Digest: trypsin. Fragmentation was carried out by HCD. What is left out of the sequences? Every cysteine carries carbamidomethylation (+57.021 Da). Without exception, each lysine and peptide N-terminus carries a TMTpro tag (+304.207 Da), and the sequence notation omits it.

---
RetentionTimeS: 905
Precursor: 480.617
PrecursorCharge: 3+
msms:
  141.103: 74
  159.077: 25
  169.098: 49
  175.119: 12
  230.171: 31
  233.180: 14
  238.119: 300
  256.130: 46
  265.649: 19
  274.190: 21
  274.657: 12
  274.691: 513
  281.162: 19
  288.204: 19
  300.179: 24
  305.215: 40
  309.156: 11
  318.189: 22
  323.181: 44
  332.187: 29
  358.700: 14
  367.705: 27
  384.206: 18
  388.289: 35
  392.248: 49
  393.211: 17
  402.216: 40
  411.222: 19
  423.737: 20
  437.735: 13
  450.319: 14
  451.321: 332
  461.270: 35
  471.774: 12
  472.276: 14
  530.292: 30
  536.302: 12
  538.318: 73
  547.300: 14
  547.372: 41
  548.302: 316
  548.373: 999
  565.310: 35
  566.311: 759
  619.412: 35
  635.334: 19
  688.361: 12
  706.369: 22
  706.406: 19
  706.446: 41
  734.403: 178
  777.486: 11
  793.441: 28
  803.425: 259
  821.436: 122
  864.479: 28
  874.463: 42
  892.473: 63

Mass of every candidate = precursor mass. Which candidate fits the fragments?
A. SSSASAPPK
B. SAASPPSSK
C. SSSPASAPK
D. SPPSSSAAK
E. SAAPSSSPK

Answer: C
Matches (b and y ions) = 6 for A, 2 for B, 11 for C, 2 for D and 5 for E.

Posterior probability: 99%
Interpreted peaks: 451.32 -> y1, 548.37 -> y2, 274.69 -> y2 2+, 619.41 -> y3, 706.45 -> y4, 777.49 -> y5, 392.25 -> b1, 566.31 -> b3, 734.40 -> b5, 821.44 -> b6, 892.47 -> b7, 461.27 -> b2-H2O, 548.30 -> b3-H2O, 803.43 -> b6-H2O, 874.46 -> b7-H2O, 538.32 -> a3, 706.41 -> a5, 793.44 -> a6, 864.48 -> a7, 141.10 -> internal PA-CO, 159.08 -> internal AS, 169.10 -> internal PA, 238.12 -> internal SPA-H2O, 256.13 -> internal SPA, 305.22 -> intact tag